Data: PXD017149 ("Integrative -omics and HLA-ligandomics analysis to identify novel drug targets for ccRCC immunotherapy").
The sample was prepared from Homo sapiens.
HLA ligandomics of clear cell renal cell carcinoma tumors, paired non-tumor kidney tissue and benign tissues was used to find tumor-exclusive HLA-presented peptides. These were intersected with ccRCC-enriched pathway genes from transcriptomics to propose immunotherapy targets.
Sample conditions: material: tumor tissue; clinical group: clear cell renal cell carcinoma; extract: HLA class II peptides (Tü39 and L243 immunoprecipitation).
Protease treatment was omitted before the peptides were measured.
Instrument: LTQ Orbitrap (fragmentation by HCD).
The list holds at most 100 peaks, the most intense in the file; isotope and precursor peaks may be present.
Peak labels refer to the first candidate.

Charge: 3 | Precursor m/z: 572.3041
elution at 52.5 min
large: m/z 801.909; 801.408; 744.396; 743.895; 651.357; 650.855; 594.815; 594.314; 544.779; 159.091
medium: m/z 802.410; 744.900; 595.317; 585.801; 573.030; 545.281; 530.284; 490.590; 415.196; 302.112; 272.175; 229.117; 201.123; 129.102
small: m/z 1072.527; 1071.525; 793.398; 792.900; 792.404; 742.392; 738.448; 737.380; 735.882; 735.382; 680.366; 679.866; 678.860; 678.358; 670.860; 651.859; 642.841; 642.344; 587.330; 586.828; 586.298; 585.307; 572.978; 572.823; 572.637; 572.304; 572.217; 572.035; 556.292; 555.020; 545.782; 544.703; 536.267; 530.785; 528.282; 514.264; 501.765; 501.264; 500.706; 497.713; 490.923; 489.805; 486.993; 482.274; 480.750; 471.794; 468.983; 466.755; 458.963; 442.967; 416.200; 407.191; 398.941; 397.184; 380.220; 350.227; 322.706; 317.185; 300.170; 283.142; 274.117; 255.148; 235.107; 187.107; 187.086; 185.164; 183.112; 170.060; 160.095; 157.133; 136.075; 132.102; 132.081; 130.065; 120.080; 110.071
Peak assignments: 159.09 immonium W; 160.10 immonium W isotope; 187.11 internal VS; 201.12 a2+; 229.12 b2+; 272.18 internal WL-CO; 274.12 internal DW-CO; 300.17 internal WL; 302.11 internal DW; 397.18 b3-H2O+; 415.20 b3+; 416.20 b3+ isotope; 501.26 y8++; 501.77 y8++ isotope; 514.26 internal DWLV; 528.28 b4+; 536.27 y9-NH3++; 544.78 y9++; 545.28 y9++ isotope; 545.78 y9++ 2nd isotope; 556.29 y4-NH3+; 572.30 prec+++; 572.64 prec+++ isotope; 585.31 y10-H2O++; 585.80 y10-NH3++; 586.30 y10-NH3++ isotope; 594.31 y10++; 594.82 y10++ isotope; 595.32 y10++ 2nd isotope; 642.34 y11-NH3++; 642.84 y11-NH3++ isotope; 650.86 y11++; 651.36 y11++ isotope; 651.86 y11++ 2nd isotope; 735.38 y12-NH3++; 735.88 y12-NH3++ isotope; 742.39 y6-NH3+; 743.90 y12++; 744.40 y12++ isotope; 744.90 y12++ 2nd isotope; 792.40 y13-H2O++; 792.90 y13-NH3++; 793.40 y13-NH3++ isotope; 801.41 y13++; 801.91 y13++ isotope; 802.41 y13++ 2nd isotope; 1071.53 y9-NH3+; 1072.53 y9-NH3+ isotope
Best hit: IDWLVSNQSVRNRQ [firm, 99%]
Elemental formula: C73H119N25O23
Calculated mass: 1713.8911 Da
Bonds covered: 6 of 13
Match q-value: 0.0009
Source protein: Pleckstrin (PLEK, P08567)
Protein positions: 162-175
Taxon: Homo sapiens
Neutral mass: 1713.890 Da
Order not fixed by the main ion series: N7-Q14